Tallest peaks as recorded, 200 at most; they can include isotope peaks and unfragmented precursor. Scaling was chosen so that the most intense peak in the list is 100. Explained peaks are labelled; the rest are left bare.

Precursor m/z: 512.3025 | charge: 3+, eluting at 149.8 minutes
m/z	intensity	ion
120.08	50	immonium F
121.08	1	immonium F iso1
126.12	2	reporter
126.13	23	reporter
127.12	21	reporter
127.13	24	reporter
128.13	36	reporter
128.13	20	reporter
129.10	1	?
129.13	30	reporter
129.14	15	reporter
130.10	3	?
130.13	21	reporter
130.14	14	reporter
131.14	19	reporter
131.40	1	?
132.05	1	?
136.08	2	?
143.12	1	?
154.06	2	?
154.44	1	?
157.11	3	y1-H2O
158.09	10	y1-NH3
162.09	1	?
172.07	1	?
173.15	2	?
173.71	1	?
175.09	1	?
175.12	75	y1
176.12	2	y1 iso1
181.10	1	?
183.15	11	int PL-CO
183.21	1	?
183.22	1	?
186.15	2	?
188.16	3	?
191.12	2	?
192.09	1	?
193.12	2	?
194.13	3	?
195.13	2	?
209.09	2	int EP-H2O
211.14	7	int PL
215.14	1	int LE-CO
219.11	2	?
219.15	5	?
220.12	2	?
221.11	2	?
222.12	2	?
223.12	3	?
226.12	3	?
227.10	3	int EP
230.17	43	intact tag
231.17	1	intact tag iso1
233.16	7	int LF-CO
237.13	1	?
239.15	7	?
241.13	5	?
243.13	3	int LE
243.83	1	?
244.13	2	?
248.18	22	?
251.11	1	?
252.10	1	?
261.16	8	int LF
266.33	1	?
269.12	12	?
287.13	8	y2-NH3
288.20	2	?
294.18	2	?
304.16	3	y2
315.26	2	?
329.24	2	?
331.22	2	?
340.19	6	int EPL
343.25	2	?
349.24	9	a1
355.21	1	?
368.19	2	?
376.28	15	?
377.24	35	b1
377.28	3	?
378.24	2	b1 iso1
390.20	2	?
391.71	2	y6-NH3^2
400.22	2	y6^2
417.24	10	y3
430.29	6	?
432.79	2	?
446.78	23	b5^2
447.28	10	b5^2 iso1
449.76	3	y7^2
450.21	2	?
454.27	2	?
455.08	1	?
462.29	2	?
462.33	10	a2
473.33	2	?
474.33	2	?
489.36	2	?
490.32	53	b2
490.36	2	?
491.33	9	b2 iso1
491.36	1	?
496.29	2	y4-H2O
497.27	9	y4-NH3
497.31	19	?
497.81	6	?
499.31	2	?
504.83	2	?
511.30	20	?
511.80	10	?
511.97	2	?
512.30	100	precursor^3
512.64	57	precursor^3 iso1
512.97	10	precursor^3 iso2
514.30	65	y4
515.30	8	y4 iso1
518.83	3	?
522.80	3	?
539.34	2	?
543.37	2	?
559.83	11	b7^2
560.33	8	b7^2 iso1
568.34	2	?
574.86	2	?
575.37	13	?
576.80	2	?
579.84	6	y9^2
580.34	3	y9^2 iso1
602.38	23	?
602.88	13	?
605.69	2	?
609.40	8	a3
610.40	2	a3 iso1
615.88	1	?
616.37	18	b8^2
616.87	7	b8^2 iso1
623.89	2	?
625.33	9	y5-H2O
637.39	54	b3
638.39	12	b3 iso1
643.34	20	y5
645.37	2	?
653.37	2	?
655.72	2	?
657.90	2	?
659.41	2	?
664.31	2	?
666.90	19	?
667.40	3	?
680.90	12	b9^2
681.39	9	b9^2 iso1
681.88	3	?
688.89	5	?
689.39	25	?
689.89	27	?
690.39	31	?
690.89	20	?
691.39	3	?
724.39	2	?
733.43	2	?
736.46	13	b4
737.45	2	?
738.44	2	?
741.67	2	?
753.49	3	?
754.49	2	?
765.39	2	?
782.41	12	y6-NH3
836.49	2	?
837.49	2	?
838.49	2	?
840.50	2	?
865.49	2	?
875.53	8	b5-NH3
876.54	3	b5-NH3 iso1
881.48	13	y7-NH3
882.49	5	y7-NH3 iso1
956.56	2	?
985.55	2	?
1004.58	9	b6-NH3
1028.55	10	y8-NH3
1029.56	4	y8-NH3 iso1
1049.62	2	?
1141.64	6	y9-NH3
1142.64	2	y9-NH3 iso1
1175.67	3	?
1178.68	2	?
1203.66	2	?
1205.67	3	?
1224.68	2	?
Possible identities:
1) (tmt)-FLFVREPLER (0.99)
PTMs: a TMT 6/10/11-plex tag on the N-terminus | Molecular formula: C70[13C]4H116N17[15N]O17 | Theoretical neutral mass: 1533.8870 Da | Error: -0.9 ppm | Explained intensity: 70% | Backbone bonds with an ion: 9 of 9 | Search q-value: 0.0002 | From protein: Carbohydrate sulfotransferase 14 (CHST14, Q8NCH0) | Residues: 209-218 | Protein's organism: Homo sapiens | Neutral mass: 1533.886 Da | Order taken from the database: none

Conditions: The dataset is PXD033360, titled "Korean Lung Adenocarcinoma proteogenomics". The sample derives from Homo sapiens. Recorded for this sample: material: lung tissue; clinical group: never-smoker lung adenocarcinoma without EGFR or ALK alteration; extract: tryptic peptides, high-pH reversed-phase fraction, global proteome; fraction: 24. The proteins underwent trypsin digestion. Acquisition details: instrument Q Exactive, fragmentation HCD.